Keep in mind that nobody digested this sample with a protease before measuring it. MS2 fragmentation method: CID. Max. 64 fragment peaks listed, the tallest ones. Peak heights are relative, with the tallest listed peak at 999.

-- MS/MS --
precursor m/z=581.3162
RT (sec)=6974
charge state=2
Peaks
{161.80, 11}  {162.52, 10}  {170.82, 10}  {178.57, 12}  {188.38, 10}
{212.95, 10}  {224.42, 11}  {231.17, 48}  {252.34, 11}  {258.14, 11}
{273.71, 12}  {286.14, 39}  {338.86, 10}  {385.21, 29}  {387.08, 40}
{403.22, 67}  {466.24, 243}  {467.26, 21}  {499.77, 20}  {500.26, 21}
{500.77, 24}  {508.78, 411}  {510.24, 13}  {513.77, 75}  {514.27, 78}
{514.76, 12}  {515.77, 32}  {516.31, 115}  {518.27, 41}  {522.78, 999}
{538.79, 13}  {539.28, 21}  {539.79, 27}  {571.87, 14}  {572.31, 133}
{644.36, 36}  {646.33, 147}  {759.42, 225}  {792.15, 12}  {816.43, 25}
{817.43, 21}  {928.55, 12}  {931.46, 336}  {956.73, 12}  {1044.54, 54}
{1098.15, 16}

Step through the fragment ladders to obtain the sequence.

Given a precursor m/z of 581.3162 and a charge of 2+, the neutral mass equals 1160.618 Da.

y ions: C-terminus first, starting mass water plus a proton (19.018):
y2 231.17: +212.15 = maybe L/I + V; order not shown
y4 403.22: +172.05 = maybe D + G; order not shown
y5 516.31: +113.09 = L/I
y6 644.36: +128.05 = Q
Remainder from the last y ion to MH+: 517.27 = an unread stretch

From a start of one proton (1.007), the b ions read from the N-terminal end:
b 518.27: +517.26 = an unread stretch
b 646.33: +128.06 = Q
b 759.42: +113.09 = L/I
b 816.43: +57.01 = G
b 931.46: +115.03 = D
b 1044.54: +113.08 = L/I
How far from the last b ion to MH+ minus water? 99.07 = V

Sequence with mass gaps: [517.26]QLGDLV. I and L are not distinguished.

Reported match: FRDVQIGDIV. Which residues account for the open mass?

517.26: FRDV, 517.265 by calculation
Its calculated mass is 1160.619 Da, and the precursor gives 1160.618.

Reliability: very high
Matched peaks: 522.78 b_9 2+, 931.46 b_8, 466.24 b_8 2+, 759.42 b_6, 646.33 b_5, 572.31 precursor-H2O 2+, 516.31 y_5, 514.27 b_9-NH3 2+, 513.77 b_9-H2O 2+, 403.22 y_4, 1044.54 b_9, 231.17 y_2, 518.27 b_4, 286.14 internal-IGD, 644.36 y_6, 385.21 y_4-H2O, 816.43 b_7, 500.26 b_4-H2O